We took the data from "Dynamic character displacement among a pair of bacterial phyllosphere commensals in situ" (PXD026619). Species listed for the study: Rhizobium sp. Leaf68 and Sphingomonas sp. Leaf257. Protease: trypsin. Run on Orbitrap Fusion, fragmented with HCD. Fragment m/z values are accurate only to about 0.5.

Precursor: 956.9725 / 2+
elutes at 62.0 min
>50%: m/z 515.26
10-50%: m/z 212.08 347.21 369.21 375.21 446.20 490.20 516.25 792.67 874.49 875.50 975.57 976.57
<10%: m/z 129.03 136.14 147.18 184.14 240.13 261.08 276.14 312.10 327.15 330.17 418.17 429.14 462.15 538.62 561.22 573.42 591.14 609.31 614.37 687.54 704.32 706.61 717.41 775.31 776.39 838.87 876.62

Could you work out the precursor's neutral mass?
1911.930 Da, the result of (m/z minus 1.00728) times 2.

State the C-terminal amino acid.
Lysine, K.

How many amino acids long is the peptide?
A total of 17 residues.

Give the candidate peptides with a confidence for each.
LTDPNYAYTPYVPAAEK
Posterior probability: 0.99
Not ruled out: none found

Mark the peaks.
y5 = 515.26 | y8 = 874.49 | y5 iso1 = 516.25 | y8 iso1 = 875.50 | y9 = 975.57 | y14++ = 792.67 | y3 = 347.21 | y9 iso1 = 976.57 | y6 = 614.37 | b7 = 775.31 | b3 = 330.17 | y4 = 418.17 | b6 = 704.32 | b7 iso1 = 776.39 | b3-H2O = 312.10 | y1 = 147.18 | y2 = 276.14 | y1-H2O = 129.03 | imm(Y) = 136.14

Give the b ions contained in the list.
b3, b6 and b7.

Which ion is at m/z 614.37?
The ion observed at m/z 614.37 is y6. It represents the last 6 residues (VPAAEK), charge 1+.

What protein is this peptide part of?
Alpha-amylase family glycosyl hydrolase (N4G62_09640, A0ABU5LQS5, Sphingomonas sanguinis), residues 210 to 226.